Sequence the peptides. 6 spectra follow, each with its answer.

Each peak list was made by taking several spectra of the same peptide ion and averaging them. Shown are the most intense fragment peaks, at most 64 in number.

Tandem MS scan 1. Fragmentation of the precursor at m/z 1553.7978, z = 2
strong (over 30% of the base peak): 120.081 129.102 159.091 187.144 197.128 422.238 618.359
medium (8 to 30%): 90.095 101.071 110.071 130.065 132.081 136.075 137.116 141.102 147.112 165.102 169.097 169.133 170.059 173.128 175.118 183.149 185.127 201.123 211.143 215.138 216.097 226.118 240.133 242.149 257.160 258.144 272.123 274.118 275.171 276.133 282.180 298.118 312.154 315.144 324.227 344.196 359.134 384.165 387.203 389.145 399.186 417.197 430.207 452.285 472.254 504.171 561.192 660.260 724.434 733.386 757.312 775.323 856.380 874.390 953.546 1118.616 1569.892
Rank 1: TLSDWDGVWQSVYPLLQSGKLDPVFQK [good]
Peak annotations: Q immonium at 101.071, F immonium at 120.081, y1-H2O at 129.102, Y immonium at 136.075, y1 at 147.112, W immonium at 159.091, int(LS-CO) at 173.128, int(PL-CO) at 183.149, a2 at 187.144, b2-H2O at 197.128, int(LS) at 201.123, int(PL) at 211.143, b2 at 215.138, int(QS) at 216.097, int(LQ) at 242.149, y2-H2O at 257.160, y2-NH3 at 258.144, int(DGV) at 272.123, y2 at 275.171, int(FQ) at 276.133, int(DPV) at 312.154, int(WQ) at 315.144, int(PLL) at 324.227, int(PVF) at 344.196, int(WDG) at 359.134, int(SDW) at 389.145, b4-H2O at 399.186, b4 at 417.197, y3 at 422.238, int(PLLQ) at 452.285, int(PVFQ) at 472.254, int(SDWD) at 504.171, y5 at 618.359, y6 at 733.386, b7-H2O at 757.312, b7 at 775.323, b8-H2O at 856.380, b8 at 874.390, y10 at 1118.616, y14 at 1569.892

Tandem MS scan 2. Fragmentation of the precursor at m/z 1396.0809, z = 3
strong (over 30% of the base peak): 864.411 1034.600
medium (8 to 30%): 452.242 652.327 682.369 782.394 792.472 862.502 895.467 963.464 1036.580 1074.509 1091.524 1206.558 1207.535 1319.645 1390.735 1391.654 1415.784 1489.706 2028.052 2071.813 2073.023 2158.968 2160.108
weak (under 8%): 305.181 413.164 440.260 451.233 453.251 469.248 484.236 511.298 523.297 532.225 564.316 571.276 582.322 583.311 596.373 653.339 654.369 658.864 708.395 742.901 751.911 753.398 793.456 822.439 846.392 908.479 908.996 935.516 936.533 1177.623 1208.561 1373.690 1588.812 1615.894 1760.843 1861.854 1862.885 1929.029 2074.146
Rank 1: TAAPVAKPQAVPNAVSIAELVSPITGDVVALDQVPDEAFASK [firm]
Peak annotations: y3 at 305.181, int(PDEA) at 413.164, b5 at 440.260, y4 at 452.242, y4 isotope at 453.251, int(PITGD) at 484.236, b6 at 511.298, y5 at 523.297, int(PNAVSI) at 582.322, int(PITGDV) at 583.311, y6 at 652.327, y6 isotope at 653.339, b14^2 at 658.864, b15^2 at 708.395, b16-H2O^2 at 742.901, b16^2 at 751.911, y8-H2O at 846.392, y8 at 864.411, b19^2 at 908.479, b19^2 isotope at 908.996, b10 at 935.516, b10 isotope at 936.533, y9 at 963.464, b11 at 1034.600, y10-NH3 at 1074.509, y10 at 1091.524, y23-NH3^2 at 1177.623, y11 at 1206.558, y12 at 1319.645, y13-NH3 at 1373.690, b15 at 1415.784, y14 at 1489.706, y15 at 1588.812, b17 at 1615.894, y17 at 1760.843, y18 at 1861.854, y18 isotope at 1862.885, b20 at 1929.029, b21 at 2028.052

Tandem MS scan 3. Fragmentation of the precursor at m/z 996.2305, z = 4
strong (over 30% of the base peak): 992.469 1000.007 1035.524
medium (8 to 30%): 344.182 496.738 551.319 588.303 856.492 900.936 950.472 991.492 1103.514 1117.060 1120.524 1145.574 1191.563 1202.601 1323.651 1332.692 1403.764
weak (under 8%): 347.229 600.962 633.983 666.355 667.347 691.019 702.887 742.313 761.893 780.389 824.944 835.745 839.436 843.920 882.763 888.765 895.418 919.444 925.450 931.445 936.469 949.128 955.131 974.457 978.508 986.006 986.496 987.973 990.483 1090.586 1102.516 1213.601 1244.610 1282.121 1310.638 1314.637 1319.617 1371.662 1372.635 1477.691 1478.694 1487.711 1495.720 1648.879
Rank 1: TRVTLLGDYAHTHGYDVVAYGNTGTQAQPDNDGFLSK [firm]
Peak annotations: y3 at 347.229, y9^2 at 496.738, y5 at 551.319, b16^3 at 600.962, b17^3 at 633.983, b14^2 at 761.893, y7 at 780.389, b23^3 at 835.745, b8 at 856.492, y8 at 895.418, b16^2 at 900.936, b17^2 at 950.472, y9-H2O at 974.457, b18-NH3^2 at 991.492, y9 at 992.469, b18^2 at 1000.007, b19^2 at 1035.524, b10 at 1090.586, y10-H2O at 1102.516, b20^2 at 1117.060, y10 at 1120.524, b21^2 at 1145.574, y11 at 1191.563, y12 at 1319.617, y14 at 1477.691, y14 isotope at 1478.694, b28^2 at 1495.720

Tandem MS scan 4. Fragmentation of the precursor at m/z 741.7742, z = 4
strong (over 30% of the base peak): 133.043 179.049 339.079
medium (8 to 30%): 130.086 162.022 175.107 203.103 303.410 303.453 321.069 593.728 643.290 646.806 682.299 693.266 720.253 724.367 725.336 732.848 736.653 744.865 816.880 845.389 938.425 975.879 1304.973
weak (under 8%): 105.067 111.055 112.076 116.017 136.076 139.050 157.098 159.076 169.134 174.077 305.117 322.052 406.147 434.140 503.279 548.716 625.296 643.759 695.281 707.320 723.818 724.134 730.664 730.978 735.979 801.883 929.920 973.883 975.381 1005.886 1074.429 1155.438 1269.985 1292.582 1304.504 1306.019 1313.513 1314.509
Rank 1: TTC(+57.02)YRPSC(+57.02)C(+57.02)VSTC(+57.02)C(+57.02)RPTC(+57.02)SSGSC(+57.02)C(+57.02) [good]
Peak annotations: C(cam) immonium at 133.043, Y immonium at 136.076, a2 at 175.107, y1 at 179.049, b2 at 203.103, y2-H2O at 321.069, y2 at 339.079, b9^2 at 593.728, b5 at 682.299, b15^2 at 975.381, b15^2 isotope at 975.879, b17^2 at 1074.429, b21^2 at 1269.985, b22-H2O^2 at 1304.504, b22^2 at 1313.513

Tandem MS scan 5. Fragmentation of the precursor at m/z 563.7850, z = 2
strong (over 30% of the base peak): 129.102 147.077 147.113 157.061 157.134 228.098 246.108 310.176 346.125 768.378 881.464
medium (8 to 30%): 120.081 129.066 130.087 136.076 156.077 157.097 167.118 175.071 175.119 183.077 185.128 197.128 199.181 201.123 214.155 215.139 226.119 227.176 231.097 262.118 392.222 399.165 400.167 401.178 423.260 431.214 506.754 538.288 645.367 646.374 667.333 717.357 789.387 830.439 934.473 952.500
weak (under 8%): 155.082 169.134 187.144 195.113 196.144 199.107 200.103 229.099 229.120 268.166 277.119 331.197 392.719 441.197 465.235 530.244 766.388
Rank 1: SSAITEDLYK [firm]
Peak annotations: y1-H2O at 129.102, y1-NH3 at 130.087, Y immonium at 136.076, a2 at 147.077, y1 at 147.113, b2-H2O at 157.061, int(AI-CO) at 157.134, b2 at 175.071, int(AI) at 185.128, int(IT-CO) at 187.144, int(IT-H2O) at 197.128, int(DL-CO) at 201.123, int(IT) at 215.139, b3-H2O at 228.098, b3-H2O isotope at 229.099, int(DL) at 229.120, int(TE) at 231.097, b3 at 246.108, y2 at 310.176, int(TED) at 346.125, y3 at 423.260, y4 at 538.288, y5 at 667.333, y6 at 768.378, y7 at 881.464, y8 at 952.500

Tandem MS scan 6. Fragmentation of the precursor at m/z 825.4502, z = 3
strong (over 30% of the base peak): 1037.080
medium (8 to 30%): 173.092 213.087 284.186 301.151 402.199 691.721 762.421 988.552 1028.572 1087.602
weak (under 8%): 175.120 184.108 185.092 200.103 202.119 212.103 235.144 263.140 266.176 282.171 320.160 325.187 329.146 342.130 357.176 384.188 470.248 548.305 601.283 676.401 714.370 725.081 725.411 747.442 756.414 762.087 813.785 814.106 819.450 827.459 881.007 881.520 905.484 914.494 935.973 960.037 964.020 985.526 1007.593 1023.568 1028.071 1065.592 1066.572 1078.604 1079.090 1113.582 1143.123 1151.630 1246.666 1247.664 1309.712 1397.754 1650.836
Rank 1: TAQTPGGTGALRVAADFLAKNTSVK [good]
Peak annotations: b2 at 173.092, int(AQ) at 200.103, int(PGG) at 212.103, b3 at 301.151, int(VAAD) at 357.176, b4-H2O at 384.188, b4 at 402.199, y5 at 548.305, y6 at 676.401, y22^3 at 725.411, y7 at 747.442, precursor-H2O^3 at 819.450, y17^2 at 881.007, y17^2 isotope at 881.520, y19^2 at 960.037, b20^2 at 964.020, y20^2 at 988.552, y9 at 1007.593, y21-H2O^2 at 1028.071, y21-NH3^2 at 1028.572, y21^2 at 1037.080, y22-H2O^2 at 1078.604, y22-NH3^2 at 1079.090, y22^2 at 1087.602, y23-NH3^2 at 1143.123, y23^2 at 1151.630, y12-NH3 at 1247.664

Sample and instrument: The sample under study is from Escherichia coli. Fragmented by HCD.